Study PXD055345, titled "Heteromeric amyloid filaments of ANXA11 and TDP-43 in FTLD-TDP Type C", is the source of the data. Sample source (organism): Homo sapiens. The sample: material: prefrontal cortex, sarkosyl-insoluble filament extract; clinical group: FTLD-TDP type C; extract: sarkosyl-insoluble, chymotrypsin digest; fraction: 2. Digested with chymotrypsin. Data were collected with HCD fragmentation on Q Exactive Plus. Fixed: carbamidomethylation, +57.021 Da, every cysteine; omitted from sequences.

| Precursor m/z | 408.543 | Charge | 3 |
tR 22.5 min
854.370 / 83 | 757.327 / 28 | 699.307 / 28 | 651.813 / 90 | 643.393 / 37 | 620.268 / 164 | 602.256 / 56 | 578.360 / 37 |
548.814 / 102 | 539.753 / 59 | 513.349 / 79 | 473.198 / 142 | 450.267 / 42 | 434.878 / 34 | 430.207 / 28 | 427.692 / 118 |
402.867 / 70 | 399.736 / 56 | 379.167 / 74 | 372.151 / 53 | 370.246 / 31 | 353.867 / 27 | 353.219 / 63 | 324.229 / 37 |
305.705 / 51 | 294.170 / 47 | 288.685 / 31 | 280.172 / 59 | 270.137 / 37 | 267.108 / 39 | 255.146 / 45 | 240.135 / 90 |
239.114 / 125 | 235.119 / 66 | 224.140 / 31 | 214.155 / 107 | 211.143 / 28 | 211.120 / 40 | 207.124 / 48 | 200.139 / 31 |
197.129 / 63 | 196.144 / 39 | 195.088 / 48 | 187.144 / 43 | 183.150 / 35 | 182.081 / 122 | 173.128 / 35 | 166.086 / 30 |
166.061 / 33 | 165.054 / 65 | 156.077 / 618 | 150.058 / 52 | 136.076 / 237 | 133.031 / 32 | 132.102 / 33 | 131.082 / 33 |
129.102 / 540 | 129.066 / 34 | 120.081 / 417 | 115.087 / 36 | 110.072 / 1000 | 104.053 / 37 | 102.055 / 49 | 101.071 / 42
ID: KQLPHFTSEH (99%)
PTMs: none; Molecular formula: C55H82N16O16; Theoretical neutral mass: 1222.6095 Da; Matched intensity: 56%; Bond coverage: 6 of 9; Neutral mass: 1222.607 Da; Peptide ends: one end was not made by the enzyme; Order not fixed by the main ion series: K1-L3, S8-E9
Annotated peaks:
Imm-H: 110.07
y(1): 156.08
b(2)-18^2: 120.08
y(5): 620.27
y(4): 473.20
y(7)^2: 427.69
b(2)-17: 240.14
y(6)^2: 379.17
parent-17^3: 402.87
int. PH: 235.12
b(3)-17: 353.22
y(9)-17^2: 539.75
y(5)-18: 602.26
y(3): 372.15
Imm-E: 102.06
int. PH-28: 207.12
b(5)-17^2: 294.17
Imm-Q: 101.07
b(4)-17: 450.27
y(2)-18: 267.11
int. LP-28: 183.15
b(3): 370.25
int. PHFTSE: 699.31
y(6): 757.33
int. LP: 211.14